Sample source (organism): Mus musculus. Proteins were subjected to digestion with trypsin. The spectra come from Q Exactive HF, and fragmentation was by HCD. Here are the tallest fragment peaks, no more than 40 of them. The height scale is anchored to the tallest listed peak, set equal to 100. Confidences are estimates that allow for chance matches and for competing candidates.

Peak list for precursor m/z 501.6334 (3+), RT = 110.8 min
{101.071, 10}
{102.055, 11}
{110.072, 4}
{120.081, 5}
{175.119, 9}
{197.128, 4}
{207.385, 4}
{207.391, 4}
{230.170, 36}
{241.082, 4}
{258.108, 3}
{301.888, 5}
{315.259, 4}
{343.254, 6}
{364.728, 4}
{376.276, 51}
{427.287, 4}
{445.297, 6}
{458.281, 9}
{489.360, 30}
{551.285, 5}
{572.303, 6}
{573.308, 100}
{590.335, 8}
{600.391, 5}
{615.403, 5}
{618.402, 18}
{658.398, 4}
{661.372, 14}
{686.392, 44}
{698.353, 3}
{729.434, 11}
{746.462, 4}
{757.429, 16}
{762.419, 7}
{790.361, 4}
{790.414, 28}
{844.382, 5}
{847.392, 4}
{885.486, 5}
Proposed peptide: (+229.16)-IDDLAQEIK(+229.16)
Confidence in the match: confident
Mods: a TMT 6/10/11-plex tag on the N-terminus and a TMT 6/10/11-plex tag on K9
Chemical formula: C61[13C]8H117N13[15N]2O21
Monoisotopic mass: 1501.8758 Da
Intensity explained: 74%
Measured neutral mass: 1501.878 Da
Fragment matches: 101.07 (imm. Q); 102.06 (imm. E); 230.17 (intact tag); 258.11 (QE internal); 315.26 (a1); 343.25 (b1); 364.73 (y4-18(2+)); 376.28 (y1); 458.28 (b2); 489.36 (y2); 572.30 (y8-17(2+)); 573.31 (b3); 600.39 (y3-18); 618.40 (y3); 658.40 (a4); 686.39 (b4); 729.43 (y4-17); 746.46 (y4); 757.43 (b5); 885.49 (b6)